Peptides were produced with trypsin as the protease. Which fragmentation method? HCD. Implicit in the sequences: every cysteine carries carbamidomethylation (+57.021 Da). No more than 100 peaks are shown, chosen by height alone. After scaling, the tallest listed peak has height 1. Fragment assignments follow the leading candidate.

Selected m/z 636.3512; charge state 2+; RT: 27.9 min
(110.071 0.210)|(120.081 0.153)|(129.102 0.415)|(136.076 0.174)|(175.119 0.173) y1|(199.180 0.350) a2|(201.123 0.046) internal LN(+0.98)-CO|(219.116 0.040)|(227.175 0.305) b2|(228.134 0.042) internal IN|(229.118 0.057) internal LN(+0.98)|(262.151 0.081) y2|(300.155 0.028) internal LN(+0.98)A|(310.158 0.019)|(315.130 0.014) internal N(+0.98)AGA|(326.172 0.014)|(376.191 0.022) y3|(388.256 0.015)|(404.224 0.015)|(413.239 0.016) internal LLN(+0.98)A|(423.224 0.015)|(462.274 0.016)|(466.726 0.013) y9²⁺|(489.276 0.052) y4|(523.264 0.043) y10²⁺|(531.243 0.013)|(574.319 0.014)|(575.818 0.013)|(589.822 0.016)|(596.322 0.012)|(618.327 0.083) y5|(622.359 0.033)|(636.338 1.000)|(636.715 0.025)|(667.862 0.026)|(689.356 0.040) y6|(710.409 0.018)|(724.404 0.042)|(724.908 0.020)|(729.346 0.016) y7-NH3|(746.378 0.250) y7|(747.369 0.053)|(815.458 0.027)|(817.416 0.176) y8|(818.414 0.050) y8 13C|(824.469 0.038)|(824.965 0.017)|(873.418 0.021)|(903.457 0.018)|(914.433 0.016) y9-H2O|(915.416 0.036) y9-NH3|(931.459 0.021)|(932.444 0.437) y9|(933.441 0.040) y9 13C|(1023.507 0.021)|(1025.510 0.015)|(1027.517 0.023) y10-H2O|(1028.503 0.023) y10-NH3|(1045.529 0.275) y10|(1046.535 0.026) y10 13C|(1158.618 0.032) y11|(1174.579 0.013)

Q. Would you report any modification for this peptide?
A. Yes, namely deamidation on N4.

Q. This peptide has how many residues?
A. 12 residues long.

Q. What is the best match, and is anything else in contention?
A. ILLN(+0.98)AGAEINSR
Reliability: 99%
Other candidates: -

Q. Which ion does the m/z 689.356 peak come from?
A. That peak, m/z 689.356, is y6: the last 6 residues (AEINSR), charge 1+.

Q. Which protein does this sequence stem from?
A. Ankyrin repeat and KH domain-containing protein 1 (ANKHD1, Q8IWZ3), residues 1173 to 1184; it is shared, with other genes numbering 1.

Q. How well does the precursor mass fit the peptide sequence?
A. That is an error of -0.2 ppm, since the calculated m/z is 636.3513.

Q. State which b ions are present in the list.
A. b2.